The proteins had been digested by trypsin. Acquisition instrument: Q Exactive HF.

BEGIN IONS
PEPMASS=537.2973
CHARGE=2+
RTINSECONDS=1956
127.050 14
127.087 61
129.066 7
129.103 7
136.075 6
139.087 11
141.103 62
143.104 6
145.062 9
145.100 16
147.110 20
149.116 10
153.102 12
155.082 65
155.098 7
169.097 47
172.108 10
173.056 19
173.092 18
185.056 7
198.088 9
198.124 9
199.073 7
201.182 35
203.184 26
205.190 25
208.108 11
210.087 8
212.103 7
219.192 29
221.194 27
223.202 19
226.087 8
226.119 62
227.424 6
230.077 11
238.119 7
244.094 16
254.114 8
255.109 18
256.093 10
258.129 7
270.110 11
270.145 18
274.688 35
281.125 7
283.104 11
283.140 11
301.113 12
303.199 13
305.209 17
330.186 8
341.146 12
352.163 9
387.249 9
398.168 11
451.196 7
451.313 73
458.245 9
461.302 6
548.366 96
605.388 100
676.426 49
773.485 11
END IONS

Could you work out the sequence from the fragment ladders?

The neutral mass calculated from the precursor m/z 537.2973 and charge 2+ is 1072.580 Da.

Beginning at water plus a proton (19.018), read the y ions from the C-terminus:
y1 451.313: +432.295 = K(+304.21)
y2 548.366: +97.053 = P
y3 605.388: +57.022 = G
y4 676.426: +71.038 = A
y5 773.485: +97.059 = P
From the final y ion to the full peptide (MH+): 300.10 = tentatively H + Y, or N + W, order unknown

b-ion ladder, read starting at the N-terminus, from a single proton (1.007):
b2 173.056: +172.049 = tentatively D + G, order unknown
b3 244.094: +71.038 = A
b4 301.113: +57.019 = G
b5 398.168: +97.055 = P

Result: <172.049>AGPAGPK(+304.21), incomplete where a mass is shown.

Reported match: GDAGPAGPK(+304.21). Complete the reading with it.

172.049 Da is GD, whose residues add up to 172.048.
Total: 1072.582 Da calculated, 1072.580 Da from the precursor.

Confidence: firm
Marked peaks:
605.388  y3
548.366  y2
451.313  y1
226.119  int. AGP
676.426  y4
173.056  b2
244.094  b3
341.146  int. DAGP
301.113  b4
283.140  int. GPAG
398.168  b5
773.485  y5
283.104  b4-H2O
387.249  y5++
145.062  a2
451.196  b6-H2O